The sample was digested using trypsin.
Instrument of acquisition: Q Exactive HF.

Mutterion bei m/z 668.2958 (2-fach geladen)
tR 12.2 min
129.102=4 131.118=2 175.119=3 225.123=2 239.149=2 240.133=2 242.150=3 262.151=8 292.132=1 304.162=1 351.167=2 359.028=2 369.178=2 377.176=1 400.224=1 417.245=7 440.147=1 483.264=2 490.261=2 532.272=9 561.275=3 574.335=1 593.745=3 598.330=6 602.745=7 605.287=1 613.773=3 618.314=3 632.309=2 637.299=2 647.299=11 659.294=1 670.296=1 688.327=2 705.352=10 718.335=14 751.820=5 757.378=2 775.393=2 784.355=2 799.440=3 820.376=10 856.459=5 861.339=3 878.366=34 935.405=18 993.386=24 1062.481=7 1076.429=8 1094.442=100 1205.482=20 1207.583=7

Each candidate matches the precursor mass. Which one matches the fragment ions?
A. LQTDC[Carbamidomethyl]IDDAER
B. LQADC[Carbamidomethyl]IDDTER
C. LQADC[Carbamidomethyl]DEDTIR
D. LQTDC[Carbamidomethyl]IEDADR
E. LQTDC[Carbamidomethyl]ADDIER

The peptide is LQTDC[Carbamidomethyl]ADDIER (E).

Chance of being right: 99%
Ions assigned: 175.12 -> y1, 304.16 -> y2, 417.25 -> y3, 532.27 -> y4, 647.30 -> y5, 718.34 -> y6, 878.37 -> y7, 993.39 -> y8, 1094.44 -> y9, 242.15 -> b2, 861.34 -> y7-NH3, 1076.43 -> y9-H2O, 1205.48 -> y10-NH3, 602.75 -> y10-H2O 2+, 225.12 -> b2-NH3, 659.29 -> precursor-H2O 2+